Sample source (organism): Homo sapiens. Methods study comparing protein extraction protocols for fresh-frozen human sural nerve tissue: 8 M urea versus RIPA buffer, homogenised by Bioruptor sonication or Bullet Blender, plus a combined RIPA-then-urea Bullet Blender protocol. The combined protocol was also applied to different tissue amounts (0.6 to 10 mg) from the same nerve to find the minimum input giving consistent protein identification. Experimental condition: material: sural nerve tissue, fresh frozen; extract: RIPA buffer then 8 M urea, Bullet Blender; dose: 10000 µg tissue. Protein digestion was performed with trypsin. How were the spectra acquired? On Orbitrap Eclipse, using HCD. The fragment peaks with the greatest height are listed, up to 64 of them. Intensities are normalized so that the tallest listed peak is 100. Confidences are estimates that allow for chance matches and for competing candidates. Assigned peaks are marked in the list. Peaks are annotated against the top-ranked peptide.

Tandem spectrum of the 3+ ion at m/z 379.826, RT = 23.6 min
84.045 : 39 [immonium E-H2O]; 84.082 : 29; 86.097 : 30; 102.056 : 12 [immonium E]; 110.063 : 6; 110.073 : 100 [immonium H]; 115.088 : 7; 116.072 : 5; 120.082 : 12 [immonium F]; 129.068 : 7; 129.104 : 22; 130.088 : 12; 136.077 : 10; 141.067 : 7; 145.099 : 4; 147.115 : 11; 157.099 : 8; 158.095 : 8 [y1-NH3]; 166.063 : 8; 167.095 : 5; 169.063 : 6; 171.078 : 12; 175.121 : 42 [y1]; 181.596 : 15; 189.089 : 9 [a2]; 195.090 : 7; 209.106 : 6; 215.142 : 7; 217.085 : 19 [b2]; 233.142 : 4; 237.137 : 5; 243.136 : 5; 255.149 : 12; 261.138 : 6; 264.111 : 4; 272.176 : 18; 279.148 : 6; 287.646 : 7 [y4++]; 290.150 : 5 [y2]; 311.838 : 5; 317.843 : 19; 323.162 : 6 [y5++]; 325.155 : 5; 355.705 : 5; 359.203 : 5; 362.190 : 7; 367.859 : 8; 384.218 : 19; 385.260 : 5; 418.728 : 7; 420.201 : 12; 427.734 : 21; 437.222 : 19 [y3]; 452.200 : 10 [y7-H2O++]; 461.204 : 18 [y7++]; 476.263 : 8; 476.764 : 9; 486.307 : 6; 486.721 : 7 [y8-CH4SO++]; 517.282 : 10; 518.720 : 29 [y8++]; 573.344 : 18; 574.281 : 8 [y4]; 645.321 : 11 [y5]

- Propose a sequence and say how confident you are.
  TDEM[Oxidation]AHFDR
How sure: 0.99

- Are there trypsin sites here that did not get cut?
  There are none.